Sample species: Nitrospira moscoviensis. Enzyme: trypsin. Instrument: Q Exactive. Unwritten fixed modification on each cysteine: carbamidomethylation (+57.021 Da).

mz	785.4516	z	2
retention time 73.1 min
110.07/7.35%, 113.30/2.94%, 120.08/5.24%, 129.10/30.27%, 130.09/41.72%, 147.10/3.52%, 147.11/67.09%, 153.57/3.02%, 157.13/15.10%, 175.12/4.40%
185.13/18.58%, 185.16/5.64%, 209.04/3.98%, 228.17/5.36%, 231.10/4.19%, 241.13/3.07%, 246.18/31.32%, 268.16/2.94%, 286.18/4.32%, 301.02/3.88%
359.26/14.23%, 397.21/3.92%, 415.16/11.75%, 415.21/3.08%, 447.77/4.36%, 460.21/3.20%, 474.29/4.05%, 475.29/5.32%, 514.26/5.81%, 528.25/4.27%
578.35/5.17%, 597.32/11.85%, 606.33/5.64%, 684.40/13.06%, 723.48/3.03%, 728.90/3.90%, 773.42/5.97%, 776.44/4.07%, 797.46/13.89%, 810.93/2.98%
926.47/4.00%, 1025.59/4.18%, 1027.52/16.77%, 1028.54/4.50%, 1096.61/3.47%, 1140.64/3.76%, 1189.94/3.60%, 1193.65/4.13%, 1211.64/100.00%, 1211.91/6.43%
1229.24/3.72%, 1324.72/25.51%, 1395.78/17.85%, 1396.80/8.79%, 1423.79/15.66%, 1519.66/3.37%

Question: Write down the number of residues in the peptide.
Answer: 14 residues long.

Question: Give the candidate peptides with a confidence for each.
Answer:
1) LATELRLPMADLVK | 99%

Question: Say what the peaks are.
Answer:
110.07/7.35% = ?, 113.30/2.94% = ?, 120.08/5.24% = ?, 129.10/30.27% = y1-H2O, 130.09/41.72% = y1-NH3, 147.10/3.52% = ?, 147.11/67.09% = y1, 153.57/3.02% = ?, 157.13/15.10% = a2, 175.12/4.40% = ?
185.13/18.58% = b2, 185.16/5.64% = ?, 209.04/3.98% = ?, 228.17/5.36% = y2-H2O, 231.10/4.19% = internal TE, 241.13/3.07% = ?, 246.18/31.32% = y2, 268.16/2.94% = b3-H2O, 286.18/4.32% = b3, 301.02/3.88% = ?
359.26/14.23% = y3, 397.21/3.92% = b4-H2O, 415.16/11.75% = internal PMAD, 415.21/3.08% = b4, 447.77/4.36% = b8²⁺, 460.21/3.20% = ?, 474.29/4.05% = y4, 475.29/5.32% = ?, 514.26/5.81% = ?, 528.25/4.27% = ?
578.35/5.17% = y10²⁺, 597.32/11.85% = b11-H2O²⁺, 606.33/5.64% = b11²⁺, 684.40/13.06% = b6, 723.48/3.03% = ?, 728.90/3.90% = y13²⁺, 773.42/5.97% = y7, 776.44/4.07% = precursor-H2O²⁺, 797.46/13.89% = ?, 810.93/2.98% = ?
926.47/4.00% = ?, 1025.59/4.18% = b9, 1027.52/16.77% = ?, 1028.54/4.50% = ?, 1096.61/3.47% = b10, 1140.64/3.76% = ?, 1189.94/3.60% = ?, 1193.65/4.13% = ?, 1211.64/100.00% = b11, 1211.91/6.43% = ?
1229.24/3.72% = ?, 1324.72/25.51% = b12, 1395.78/17.85% = ?, 1396.80/8.79% = ?, 1423.79/15.66% = b13, 1519.66/3.37% = ?

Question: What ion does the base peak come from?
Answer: That's b11 at m/z 1211.64, in other words the first 11 residues (LATELRLPMAD), charge 1+.